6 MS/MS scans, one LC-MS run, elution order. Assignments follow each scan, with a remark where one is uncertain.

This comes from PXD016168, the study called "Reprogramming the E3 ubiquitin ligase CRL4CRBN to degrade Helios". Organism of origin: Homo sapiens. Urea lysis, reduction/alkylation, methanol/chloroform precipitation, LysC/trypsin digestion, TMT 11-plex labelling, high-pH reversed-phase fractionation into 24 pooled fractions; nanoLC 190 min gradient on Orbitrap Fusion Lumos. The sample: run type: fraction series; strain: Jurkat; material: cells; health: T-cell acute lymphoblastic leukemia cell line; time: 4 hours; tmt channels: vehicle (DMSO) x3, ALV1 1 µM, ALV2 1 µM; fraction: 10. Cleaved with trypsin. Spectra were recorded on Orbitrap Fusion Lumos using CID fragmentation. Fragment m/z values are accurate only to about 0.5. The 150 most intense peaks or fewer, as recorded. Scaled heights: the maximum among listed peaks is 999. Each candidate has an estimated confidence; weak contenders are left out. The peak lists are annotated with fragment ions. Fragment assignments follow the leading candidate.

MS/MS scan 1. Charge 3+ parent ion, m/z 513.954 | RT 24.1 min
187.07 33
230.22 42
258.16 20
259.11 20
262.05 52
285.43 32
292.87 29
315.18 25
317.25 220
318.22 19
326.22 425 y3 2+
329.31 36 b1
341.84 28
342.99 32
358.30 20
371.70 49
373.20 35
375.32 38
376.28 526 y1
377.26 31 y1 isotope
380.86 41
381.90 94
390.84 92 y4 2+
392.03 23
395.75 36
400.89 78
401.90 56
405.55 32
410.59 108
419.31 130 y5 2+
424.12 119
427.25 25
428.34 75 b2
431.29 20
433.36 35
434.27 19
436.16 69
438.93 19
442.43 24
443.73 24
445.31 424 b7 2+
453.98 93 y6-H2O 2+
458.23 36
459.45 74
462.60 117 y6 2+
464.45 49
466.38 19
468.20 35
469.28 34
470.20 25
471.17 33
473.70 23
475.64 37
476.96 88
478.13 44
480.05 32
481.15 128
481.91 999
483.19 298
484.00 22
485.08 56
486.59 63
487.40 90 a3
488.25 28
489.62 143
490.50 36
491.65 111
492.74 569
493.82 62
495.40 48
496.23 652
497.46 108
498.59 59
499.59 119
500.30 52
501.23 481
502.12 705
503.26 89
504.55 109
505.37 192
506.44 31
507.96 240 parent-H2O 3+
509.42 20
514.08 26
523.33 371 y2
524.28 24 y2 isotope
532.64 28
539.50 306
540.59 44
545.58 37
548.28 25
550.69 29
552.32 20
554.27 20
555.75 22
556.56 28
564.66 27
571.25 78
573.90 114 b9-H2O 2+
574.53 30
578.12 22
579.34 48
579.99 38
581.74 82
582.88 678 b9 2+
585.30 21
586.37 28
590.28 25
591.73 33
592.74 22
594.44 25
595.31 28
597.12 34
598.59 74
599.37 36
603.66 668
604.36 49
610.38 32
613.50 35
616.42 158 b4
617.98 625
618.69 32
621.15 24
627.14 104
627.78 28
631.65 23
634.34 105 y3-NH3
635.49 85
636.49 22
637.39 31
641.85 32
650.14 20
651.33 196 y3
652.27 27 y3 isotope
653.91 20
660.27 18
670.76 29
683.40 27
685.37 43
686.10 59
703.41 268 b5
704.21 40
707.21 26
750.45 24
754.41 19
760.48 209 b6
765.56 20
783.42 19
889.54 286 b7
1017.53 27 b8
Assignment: [TMT6plex]-VVSTSGEQM[Oxidation]K[TMT6plex]
How sure: near certain, 99%
Calculated monoisotopic mass: 1538.8380 Da
Organism: Homo sapiens

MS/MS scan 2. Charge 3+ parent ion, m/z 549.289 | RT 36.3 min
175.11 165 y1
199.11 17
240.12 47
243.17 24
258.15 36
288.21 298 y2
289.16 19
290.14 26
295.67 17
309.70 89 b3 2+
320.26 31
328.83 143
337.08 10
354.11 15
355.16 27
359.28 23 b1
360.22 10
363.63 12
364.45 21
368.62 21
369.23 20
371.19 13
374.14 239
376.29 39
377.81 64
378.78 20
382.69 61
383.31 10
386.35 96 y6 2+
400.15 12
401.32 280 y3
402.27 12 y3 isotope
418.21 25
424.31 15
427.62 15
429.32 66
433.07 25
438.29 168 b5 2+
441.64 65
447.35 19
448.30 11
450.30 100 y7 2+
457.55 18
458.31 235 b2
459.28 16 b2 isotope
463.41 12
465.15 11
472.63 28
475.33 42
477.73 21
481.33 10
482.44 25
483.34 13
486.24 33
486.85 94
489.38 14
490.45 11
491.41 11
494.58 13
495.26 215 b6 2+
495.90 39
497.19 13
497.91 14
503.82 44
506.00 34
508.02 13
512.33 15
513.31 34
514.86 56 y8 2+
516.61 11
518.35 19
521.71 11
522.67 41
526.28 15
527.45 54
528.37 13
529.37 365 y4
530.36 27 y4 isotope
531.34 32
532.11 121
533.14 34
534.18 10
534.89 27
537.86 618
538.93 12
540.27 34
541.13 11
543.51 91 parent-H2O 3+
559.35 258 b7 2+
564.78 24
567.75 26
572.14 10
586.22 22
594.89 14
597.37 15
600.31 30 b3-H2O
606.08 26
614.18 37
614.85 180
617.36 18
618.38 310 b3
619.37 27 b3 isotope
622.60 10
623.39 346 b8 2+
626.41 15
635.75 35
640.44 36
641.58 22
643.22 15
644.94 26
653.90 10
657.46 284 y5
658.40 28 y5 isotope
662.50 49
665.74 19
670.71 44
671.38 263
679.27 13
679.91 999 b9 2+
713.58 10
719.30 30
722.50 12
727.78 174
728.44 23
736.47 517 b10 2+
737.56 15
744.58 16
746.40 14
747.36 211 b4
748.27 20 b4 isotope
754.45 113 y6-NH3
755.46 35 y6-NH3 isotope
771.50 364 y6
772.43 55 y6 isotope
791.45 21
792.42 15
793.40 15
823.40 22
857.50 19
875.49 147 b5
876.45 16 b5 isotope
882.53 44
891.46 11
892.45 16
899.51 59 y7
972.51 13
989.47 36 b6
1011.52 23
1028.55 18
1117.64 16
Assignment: [TMT6plex]-EVC[Carbamidomethyl]EQNQQLLR
How sure: near certain, 99%
Calculated monoisotopic mass: 1644.8456 Da
Organism: Homo sapiens

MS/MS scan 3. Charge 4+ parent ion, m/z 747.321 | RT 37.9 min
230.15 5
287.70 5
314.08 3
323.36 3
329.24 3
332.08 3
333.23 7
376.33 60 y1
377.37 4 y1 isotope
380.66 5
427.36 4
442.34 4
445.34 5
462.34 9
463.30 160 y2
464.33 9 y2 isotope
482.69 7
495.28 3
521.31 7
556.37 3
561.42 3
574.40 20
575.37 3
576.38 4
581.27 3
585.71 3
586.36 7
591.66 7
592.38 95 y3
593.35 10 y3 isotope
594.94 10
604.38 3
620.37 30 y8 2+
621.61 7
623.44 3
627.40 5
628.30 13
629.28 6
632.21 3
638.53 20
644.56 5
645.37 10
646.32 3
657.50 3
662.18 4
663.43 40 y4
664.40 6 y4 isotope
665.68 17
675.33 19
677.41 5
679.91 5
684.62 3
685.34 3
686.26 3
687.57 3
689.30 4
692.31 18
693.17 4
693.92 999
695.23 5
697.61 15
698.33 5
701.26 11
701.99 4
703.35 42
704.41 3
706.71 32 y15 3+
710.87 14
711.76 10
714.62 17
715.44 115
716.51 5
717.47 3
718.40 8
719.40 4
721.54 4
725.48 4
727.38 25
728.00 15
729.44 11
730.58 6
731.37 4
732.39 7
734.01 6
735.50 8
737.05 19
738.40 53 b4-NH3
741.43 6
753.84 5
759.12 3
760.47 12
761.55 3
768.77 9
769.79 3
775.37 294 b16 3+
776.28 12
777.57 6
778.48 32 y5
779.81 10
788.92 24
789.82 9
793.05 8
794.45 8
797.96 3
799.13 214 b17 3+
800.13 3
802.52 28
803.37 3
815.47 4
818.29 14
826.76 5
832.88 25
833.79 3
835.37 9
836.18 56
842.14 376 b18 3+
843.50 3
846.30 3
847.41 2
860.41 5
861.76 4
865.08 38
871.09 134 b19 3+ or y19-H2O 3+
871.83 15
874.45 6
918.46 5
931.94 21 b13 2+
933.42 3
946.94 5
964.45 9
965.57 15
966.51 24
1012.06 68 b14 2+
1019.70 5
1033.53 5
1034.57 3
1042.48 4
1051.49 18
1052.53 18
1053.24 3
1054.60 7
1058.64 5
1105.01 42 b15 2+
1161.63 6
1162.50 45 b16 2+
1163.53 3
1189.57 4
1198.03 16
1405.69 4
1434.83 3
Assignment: [TMT6plex]-QHMENEM[Oxidation]AHYAC[Carbamidomethyl]DC[Carbamidomethyl]WDAESK[TMT6plex]
How sure: toss-up, 50%
Competing matches: [TMT6plex]-QHM[Oxidation]ENEMAHYAC[Carbamidomethyl]DC[Carbamidomethyl]WDAESK[TMT6plex], toss-up, 40%
The peaks do not settle the modification site.
Organism: Homo sapiens

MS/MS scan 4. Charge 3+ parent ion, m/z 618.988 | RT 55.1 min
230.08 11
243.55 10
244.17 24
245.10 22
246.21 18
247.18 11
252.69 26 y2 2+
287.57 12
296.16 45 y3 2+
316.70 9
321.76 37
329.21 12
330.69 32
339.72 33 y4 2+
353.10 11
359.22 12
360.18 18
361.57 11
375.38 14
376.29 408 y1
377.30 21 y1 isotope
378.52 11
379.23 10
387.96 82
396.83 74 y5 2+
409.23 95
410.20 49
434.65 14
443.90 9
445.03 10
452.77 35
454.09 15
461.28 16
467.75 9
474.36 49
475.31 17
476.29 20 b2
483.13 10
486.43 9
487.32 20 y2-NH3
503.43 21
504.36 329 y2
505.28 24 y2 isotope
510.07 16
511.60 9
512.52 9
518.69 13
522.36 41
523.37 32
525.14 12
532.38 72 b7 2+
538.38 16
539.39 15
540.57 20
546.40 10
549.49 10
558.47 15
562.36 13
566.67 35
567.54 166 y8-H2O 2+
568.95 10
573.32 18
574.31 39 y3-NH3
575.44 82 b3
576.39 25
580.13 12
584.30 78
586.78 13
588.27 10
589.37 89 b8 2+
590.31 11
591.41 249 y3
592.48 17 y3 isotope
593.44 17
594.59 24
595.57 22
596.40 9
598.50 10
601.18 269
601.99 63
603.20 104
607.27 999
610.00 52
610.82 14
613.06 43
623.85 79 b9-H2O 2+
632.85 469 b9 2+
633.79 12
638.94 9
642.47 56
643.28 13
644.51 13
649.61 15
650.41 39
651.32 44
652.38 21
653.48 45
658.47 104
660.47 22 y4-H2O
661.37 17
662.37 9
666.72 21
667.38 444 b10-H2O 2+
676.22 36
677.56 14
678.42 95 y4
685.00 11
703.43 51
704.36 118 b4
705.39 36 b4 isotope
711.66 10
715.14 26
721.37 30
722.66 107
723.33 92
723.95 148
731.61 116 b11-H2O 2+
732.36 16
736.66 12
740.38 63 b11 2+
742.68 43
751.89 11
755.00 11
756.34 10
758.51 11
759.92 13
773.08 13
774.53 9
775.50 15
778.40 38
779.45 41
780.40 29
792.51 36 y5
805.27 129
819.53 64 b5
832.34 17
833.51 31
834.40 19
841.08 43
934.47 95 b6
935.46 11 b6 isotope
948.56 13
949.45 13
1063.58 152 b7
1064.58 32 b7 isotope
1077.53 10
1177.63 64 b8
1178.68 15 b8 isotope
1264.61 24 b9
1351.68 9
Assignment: [TMT6plex]-VFVEDDENSSQK[TMT6plex]
How sure: near certain, 99%
Calculated monoisotopic mass: 1853.9413 Da
Organism: Homo sapiens

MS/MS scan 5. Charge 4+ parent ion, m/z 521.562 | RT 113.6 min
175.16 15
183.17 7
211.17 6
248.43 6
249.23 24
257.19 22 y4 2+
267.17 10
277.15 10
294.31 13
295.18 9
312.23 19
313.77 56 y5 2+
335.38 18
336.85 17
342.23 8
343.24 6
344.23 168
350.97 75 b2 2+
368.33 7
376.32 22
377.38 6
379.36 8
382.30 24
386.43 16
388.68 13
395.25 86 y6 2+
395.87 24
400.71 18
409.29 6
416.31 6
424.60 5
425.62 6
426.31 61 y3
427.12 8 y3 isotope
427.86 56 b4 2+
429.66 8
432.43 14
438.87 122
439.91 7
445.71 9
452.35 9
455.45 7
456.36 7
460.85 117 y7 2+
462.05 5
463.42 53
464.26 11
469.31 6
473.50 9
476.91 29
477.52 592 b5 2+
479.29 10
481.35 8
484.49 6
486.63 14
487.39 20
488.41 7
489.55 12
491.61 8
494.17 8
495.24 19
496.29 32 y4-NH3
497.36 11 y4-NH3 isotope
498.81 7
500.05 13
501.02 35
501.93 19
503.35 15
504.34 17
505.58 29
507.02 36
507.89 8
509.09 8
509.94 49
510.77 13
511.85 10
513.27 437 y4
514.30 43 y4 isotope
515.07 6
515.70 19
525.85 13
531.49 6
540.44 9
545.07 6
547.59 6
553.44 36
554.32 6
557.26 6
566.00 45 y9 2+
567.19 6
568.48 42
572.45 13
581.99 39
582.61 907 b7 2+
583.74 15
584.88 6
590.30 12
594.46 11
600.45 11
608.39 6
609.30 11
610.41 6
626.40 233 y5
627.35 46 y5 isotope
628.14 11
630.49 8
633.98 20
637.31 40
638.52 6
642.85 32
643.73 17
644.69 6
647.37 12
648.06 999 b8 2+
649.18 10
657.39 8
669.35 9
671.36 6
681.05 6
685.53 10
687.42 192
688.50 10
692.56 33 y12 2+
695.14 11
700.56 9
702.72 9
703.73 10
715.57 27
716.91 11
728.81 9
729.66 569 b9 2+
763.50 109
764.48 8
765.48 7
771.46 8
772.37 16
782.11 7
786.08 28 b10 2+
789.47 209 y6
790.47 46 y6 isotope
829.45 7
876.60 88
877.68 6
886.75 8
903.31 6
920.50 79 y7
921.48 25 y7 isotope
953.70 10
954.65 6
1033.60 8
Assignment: [TMT6plex]-K[TMT6plex]IPGVPIMYISNHR
How sure: near certain, 99%
Calculated monoisotopic mass: 2082.2178 Da
Organism: Homo sapiens

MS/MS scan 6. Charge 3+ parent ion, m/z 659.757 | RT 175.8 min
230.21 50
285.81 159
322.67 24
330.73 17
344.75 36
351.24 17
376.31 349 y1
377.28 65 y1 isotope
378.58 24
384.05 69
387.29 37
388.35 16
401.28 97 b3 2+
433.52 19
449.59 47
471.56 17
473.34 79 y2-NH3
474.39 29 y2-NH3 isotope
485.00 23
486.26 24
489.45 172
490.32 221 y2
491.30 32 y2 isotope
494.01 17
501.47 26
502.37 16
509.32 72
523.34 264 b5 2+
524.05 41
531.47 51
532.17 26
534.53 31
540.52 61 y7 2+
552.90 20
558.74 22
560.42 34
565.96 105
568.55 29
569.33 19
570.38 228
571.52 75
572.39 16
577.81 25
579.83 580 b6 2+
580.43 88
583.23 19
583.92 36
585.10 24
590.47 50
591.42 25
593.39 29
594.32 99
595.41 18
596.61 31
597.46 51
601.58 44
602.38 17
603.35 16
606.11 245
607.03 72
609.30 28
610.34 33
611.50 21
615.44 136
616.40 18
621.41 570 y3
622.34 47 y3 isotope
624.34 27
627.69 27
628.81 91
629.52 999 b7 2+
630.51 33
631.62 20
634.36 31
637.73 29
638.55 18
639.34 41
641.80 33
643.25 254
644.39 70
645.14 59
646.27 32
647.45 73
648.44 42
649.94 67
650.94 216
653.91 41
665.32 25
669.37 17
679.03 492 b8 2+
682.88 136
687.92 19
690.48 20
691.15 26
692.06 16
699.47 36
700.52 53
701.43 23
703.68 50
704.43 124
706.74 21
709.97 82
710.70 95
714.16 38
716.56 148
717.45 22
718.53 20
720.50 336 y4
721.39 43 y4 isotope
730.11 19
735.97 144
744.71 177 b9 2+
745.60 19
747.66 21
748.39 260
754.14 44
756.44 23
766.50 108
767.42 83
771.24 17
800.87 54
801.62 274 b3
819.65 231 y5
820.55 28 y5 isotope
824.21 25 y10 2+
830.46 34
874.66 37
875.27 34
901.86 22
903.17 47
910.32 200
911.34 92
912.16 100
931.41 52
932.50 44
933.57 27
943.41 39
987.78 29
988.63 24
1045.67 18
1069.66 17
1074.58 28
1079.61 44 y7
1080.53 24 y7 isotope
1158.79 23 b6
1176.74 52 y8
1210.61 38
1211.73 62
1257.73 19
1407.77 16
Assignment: [TMT6plex]-TK[TMT6plex]LPFIVVMNK[TMT6plex]
How sure: near certain, 99%
Calculated monoisotopic mass: 1976.2465 Da
Organism: Homo sapiens